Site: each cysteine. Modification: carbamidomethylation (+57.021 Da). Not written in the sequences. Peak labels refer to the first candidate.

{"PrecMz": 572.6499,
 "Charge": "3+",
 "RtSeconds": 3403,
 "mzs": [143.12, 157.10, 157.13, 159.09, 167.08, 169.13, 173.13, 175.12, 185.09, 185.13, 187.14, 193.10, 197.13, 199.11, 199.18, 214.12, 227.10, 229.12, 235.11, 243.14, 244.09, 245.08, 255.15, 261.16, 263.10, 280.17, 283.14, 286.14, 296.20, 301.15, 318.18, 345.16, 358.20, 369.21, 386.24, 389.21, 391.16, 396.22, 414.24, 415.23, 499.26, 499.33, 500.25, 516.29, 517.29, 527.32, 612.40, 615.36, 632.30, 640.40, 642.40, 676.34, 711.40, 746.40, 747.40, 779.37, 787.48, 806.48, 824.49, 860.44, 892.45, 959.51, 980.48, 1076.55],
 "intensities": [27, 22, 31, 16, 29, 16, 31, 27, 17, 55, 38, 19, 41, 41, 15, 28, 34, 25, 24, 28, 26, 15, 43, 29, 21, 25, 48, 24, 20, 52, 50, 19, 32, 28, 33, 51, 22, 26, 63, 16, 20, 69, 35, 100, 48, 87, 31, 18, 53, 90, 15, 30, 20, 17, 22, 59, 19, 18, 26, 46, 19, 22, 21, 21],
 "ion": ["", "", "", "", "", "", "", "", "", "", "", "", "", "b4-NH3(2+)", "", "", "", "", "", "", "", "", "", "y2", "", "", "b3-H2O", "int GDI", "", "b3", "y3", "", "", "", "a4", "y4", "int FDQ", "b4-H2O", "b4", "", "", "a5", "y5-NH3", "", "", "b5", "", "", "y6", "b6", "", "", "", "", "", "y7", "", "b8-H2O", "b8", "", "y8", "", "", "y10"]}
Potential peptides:
1) KGDIIIPSLFDQAGNK (prob. 99%)
Elemental formula: C77H126N20O24
Calculated mass: 1714.9254 Da
Intensity explained: 43%
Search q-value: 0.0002
Protein's organism: Madurella mycetomatis
Order not shown by the fragments: K1-D3, P7-S8, D11-Q12, N15-K16

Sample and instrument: The sample was taken from Madurella mycetomatis. Proteins were cut into peptides with trypsin. Precursors were fragmented using HCD; instrument: Q Exactive.